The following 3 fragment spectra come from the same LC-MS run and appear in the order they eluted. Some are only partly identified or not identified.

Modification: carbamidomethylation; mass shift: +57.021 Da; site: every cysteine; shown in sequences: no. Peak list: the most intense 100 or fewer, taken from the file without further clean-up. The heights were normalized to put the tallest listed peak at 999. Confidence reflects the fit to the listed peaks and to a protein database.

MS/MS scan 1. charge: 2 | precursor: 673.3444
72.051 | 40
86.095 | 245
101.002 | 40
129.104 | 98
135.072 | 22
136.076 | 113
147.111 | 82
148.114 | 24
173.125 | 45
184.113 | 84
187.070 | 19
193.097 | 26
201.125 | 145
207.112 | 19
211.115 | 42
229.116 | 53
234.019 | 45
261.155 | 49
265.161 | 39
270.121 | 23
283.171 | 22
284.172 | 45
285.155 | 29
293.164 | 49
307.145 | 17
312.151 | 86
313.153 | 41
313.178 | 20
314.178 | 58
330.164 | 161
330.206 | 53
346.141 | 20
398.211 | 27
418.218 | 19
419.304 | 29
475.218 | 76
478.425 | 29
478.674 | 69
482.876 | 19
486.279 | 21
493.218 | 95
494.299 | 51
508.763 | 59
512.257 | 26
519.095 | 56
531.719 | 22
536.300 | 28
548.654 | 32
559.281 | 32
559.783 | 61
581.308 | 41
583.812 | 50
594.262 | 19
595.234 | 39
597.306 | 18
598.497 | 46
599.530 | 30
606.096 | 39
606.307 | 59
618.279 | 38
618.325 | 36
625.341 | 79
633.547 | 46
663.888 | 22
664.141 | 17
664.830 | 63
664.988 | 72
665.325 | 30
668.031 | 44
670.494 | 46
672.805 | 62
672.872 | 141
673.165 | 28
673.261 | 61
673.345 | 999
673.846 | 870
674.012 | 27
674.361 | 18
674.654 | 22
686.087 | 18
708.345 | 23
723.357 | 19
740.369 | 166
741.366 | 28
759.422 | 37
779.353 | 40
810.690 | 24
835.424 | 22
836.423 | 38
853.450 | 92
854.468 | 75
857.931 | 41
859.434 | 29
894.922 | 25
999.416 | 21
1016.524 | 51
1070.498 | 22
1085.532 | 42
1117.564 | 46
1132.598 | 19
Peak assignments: 86.095 is imm. L/I, 129.104 is y1-18, 136.076 is imm. Y, 147.111 is y1, 148.114 is y1 13C, 201.125 is a2, 229.116 is b2, 261.155 is y2, 312.151 is b3-18, 313.153 is b3-18 13C, 313.178 is y5(2+), 330.164 is b3, 398.211 is y3, 418.218 is y7-18(2+), 475.218 is b4-18, 508.763 is y8(2+), 512.257 is y4, 559.281 is y9(2+), 606.307 is b5, 625.341 is y5, 664.830 is parent-17(2+), 740.369 is y6, 741.366 is y6 13C, 836.423 is y7-17, 853.450 is y7, 1016.524 is y8, 1085.532 is b9, 1117.564 is y9
Best hit: (fo)-SLTYLDLNHNK
How sure: 0.75
Next best: S(fo)LTYLDLNHNK, probability 0.10

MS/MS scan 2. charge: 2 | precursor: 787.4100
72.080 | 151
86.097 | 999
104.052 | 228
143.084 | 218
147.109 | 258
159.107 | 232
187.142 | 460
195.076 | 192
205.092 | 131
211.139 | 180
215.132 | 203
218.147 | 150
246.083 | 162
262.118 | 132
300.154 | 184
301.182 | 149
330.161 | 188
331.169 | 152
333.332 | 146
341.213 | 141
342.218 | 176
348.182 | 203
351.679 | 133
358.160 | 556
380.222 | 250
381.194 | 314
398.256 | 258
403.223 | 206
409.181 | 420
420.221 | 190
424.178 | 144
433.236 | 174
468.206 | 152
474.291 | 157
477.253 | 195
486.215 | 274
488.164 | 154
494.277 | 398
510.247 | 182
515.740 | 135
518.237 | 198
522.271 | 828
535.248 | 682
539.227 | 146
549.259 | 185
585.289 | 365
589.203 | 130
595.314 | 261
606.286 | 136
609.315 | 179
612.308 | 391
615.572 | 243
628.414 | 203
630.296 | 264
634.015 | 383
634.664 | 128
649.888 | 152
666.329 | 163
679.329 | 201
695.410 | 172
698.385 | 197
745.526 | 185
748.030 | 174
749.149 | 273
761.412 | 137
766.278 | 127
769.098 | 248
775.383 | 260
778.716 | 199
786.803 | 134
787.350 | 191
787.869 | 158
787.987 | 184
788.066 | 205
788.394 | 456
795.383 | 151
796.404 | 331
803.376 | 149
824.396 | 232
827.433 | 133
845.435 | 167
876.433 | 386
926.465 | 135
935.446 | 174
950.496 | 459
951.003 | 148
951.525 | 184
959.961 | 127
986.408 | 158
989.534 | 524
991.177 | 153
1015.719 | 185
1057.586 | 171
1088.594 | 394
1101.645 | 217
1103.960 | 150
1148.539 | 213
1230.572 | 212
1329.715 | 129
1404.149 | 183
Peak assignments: 72.080 is imm. V, 86.097 is imm. L/I, 330.161 is a3, 358.160 is b3, 420.221 is y4, 468.206 is b4-18, 486.215 is b4, 535.248 is y5, 585.289 is b5, 698.385 is b6, 761.412 is y7, 795.383 is b7-18, 876.433 is y8, 926.465 is b8, 989.534 is y9, 1088.594 is y10, 1329.715 is y12
Best hit: (fo)-TDIQVLDLLDTGSR
How sure: 0.85

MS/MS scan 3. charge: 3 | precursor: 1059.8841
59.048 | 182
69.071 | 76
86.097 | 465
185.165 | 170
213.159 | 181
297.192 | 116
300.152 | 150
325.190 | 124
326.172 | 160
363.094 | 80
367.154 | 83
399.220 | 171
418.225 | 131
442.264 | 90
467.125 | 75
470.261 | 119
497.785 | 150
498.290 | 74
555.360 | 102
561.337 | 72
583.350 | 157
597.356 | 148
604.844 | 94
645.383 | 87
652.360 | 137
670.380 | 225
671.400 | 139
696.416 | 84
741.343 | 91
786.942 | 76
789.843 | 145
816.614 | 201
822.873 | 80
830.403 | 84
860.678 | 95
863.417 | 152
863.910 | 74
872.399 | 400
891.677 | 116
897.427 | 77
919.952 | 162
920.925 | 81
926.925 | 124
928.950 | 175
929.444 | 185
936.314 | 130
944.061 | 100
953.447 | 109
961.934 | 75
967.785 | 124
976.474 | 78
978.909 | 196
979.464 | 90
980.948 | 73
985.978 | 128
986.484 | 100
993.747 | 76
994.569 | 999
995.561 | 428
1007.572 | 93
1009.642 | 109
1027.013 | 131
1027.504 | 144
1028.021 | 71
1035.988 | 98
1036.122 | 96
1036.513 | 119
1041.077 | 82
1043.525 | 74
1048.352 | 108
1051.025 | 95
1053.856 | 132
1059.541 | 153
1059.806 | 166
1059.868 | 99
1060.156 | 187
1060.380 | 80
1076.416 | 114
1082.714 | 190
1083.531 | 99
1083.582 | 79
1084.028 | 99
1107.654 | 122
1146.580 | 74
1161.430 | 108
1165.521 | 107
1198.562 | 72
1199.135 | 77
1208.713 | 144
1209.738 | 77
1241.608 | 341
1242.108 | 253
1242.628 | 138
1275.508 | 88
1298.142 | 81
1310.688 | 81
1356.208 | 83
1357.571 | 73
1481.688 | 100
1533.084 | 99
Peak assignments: 86.097 is imm. L/I, 185.165 is a2, 213.159 is b2, 300.152 is internal DAL, 399.220 is b4, 442.264 is a5, 470.261 is b5, 497.785 is y11(2+), 498.290 is y11(2+) 13C, 583.350 is b6, 604.844 is y13(2+), 670.380 is y7, 696.416 is b7, 994.569 is y11, 1041.077 is y21-17(2+), 1107.654 is y12, 1208.713 is y13, 1241.608 is y24(2+), 1242.108 is y24(2+) 13C, 1298.142 is y25(2+), 1481.688 is b14
Best hit: IVADALISDCSQSVFDLITLPGGIPGAANLK, carrying a sodium ion in place of a proton (+21.982 Da) at an undetermined site
How sure: 0.40

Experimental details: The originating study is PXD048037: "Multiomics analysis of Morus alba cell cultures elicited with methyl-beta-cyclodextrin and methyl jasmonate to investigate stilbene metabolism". Sampled organism(s): Morus alba. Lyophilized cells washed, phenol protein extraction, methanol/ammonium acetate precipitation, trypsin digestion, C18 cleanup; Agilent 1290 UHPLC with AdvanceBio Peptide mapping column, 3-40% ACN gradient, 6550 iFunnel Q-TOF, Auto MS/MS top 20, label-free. Enzymatic digestion was performed using trypsin. The instrument was 6550 iFunnel Q-TOF LC/MS, and the fragmentation method was CID.